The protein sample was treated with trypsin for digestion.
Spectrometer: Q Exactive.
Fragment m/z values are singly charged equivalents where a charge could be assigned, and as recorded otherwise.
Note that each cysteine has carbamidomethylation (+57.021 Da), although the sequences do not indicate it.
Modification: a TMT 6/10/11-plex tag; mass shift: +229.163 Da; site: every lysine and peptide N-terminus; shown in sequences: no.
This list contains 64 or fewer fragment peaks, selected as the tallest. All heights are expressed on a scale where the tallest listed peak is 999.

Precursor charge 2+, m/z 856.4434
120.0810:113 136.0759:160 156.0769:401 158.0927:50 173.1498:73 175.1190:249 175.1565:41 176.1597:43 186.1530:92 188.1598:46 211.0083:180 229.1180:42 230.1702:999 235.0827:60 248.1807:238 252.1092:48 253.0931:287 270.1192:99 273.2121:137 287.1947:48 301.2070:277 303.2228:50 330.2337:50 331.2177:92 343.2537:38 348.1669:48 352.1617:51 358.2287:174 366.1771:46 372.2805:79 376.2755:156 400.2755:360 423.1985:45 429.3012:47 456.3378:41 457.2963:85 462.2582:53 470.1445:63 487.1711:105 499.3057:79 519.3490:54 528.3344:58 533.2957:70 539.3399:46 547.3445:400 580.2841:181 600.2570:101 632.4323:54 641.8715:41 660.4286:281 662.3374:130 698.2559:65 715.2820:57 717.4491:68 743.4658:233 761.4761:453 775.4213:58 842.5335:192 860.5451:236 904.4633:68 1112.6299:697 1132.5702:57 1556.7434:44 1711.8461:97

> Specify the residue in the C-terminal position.
That is histidine (H).

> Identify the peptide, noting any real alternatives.
* AVFLTVHDLGCNH (prob. 0.95)

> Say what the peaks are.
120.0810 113 imm F
136.0759 160 ?
156.0769 401 y1
158.0927 50 ?
173.1498 73 ?
175.1190 249 ?
175.1565 41 ?
176.1597 43 ?
186.1530 92 ?
188.1598 46 ?
211.0083 180 ?
229.1180 42 int DL
230.1702 999 cleaved tag
235.0827 60 ?
248.1807 238 ?
252.1092 48 y2-H2O
253.0931 287 y2-NH3
270.1192 99 y2
273.2121 137 a1
287.1947 48 ?
301.2070 277 b1
303.2228 50 ?
330.2337 50 ?
331.2177 92 ?
343.2537 38 ?
348.1669 48 ?
352.1617 51 int VHD
358.2287 174 ?
366.1771 46 int HDL
372.2805 79 a2
376.2755 156 ?
400.2755 360 b2
423.1985 45 int HDLG
429.3012 47 ?
456.3378 41 ?
457.2963 85 ?
462.2582 53 ?
470.1445 63 y4-NH3
487.1711 105 y4
499.3057 79 b7++
519.3490 54 a3
528.3344 58 ?
533.2957 70 ?
539.3399 46 ?
547.3445 400 b3
580.2841 181 ?
600.2570 101 y5
632.4323 54 a4
641.8715 41 b10++
660.4286 281 b4
662.3374 130 ?
698.2559 65 y6-NH3
715.2820 57 y6
717.4491 68 ?
743.4658 233 b5-H2O
761.4761 453 b5
775.4213 58 ?
842.5335 192 b6-H2O
860.5451 236 b6
904.4633 68 ?
1112.6299 697 b8
1132.5702 57 ?
1556.7434 44 ?
1711.8461 97 ?

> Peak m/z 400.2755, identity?
m/z 400.2755 = b2; the first 2 residues (AV), charge 1+.

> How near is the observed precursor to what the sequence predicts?
Taking 856.4430 as the calculated m/z, the error equals +0.5 ppm.